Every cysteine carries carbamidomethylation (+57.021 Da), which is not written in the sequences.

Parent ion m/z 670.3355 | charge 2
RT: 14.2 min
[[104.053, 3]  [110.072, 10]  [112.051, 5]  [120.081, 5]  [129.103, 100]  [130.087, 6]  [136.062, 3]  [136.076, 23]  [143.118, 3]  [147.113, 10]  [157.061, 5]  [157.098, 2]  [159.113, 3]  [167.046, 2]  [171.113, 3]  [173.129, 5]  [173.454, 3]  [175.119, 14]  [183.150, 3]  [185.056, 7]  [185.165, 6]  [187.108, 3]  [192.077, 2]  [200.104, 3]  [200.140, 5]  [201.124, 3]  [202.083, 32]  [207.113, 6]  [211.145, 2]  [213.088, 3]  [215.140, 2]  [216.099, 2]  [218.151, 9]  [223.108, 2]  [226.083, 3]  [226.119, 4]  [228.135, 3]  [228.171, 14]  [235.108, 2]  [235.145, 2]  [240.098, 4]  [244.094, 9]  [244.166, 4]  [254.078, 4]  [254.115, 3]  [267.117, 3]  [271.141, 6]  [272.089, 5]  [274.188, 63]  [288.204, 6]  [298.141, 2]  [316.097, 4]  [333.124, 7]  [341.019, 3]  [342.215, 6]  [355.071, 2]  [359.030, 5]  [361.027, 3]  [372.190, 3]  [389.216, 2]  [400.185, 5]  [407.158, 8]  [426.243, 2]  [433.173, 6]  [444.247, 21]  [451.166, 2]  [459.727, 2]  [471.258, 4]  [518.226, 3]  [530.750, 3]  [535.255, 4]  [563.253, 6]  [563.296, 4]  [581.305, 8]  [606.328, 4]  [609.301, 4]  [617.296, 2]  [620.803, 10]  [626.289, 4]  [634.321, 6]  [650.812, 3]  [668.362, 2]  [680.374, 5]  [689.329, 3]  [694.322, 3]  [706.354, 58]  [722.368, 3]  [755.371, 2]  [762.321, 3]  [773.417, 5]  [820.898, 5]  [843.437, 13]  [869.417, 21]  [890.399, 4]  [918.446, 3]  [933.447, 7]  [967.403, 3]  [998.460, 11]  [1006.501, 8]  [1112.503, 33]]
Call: VKNEYPGYDVR, 99%
Modifications: none
Formula: C60H90N16O19
Error: -0.3 ppm
Explained intensity: 40%
Neutral mass: 1338.656 Da
Order taken from the database: G7-Y8
Ion assignments:
| m/z | ion |
|---|---|
| 274.19 | y2 |
| 706.35 | y6 |
| 1112.50 | y9 |
| 136.08 | immonium Y |
| 869.42 | y7 |
| 175.12 | y1 |
| 228.17 | b2 |
| 998.46 | y8 |
| 620.80 | y10²⁺ |
| 407.16 | NEY internal |
| 933.45 | b8-H2O |
| 342.22 | b3 |
| 634.32 | b5 |
| 433.17 | PGYD internal |
| 535.26 | y4-NH3 |
| 471.26 | b4 |
| 606.33 | a5 |
| 609.30 | y5 |
| 372.19 | y3-NH3 |
| 689.33 | y6-NH3 |
| 389.22 | y3 |
| 211.15 | b2-NH3 |
| 617.30 | b5-NH3 |

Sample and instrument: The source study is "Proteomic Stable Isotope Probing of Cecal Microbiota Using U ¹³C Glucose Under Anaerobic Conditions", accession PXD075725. The enzyme used for digestion was trypsin. Peptides were fragmented with HCD and the spectra were recorded on Orbitrap Fusion Lumos.